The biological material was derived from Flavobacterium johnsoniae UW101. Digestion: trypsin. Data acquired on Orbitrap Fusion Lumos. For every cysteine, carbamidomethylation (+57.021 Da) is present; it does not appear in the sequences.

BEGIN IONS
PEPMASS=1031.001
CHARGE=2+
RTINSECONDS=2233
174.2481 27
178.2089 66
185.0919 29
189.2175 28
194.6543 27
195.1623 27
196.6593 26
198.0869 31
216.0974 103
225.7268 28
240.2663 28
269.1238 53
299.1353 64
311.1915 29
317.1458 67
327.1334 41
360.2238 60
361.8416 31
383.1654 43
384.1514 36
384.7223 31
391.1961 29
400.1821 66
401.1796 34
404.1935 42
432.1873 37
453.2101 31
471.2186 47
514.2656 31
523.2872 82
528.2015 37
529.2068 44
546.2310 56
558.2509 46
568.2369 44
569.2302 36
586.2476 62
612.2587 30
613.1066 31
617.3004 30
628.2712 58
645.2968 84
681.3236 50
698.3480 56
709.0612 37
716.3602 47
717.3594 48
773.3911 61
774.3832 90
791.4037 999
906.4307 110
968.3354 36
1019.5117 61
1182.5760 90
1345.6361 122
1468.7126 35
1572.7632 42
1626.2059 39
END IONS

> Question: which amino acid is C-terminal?
Lysine, symbol K.

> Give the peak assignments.
185.0919 → b_2-H2O
198.0869 → TN-H2O internal
216.0974 → TN internal
269.1238 → PGN internal
299.1353 → b_3-H2O
317.1458 → b_3
327.1334 → YY internal
360.2238 → y_3
384.1514 → DPGN internal
391.1961 → NIY internal
400.1821 → b_4-H2O
401.1796 → NTAN internal
432.1873 → PGNY internal
471.2186 → b_5-H2O
523.2872 → y_4
546.2310 → PGNYN internal
586.2476 → b_6-NH3
645.2968 → PGNYNV internal
698.3480 → b_7-H2O
716.3602 → b_7
774.3832 → y_7-NH3
791.4037 → y_7
906.4307 → y_8
1019.5117 → y_9
1182.5760 → y_10
1345.6361 → y_11
1572.7632 → y_13

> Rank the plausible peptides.
TTNTANIYYLDPGNYNVK
Confidence: near certain, 99%
Other contenders: none close

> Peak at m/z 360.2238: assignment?
m/z: 360.2238 | Ion: y_3 | Description: the last 3 residues (NVK), charge 1+

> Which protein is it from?
Two component regulator three Y domain protein (Fjoh_0602, A5FMD2), residues 1772 to 1789.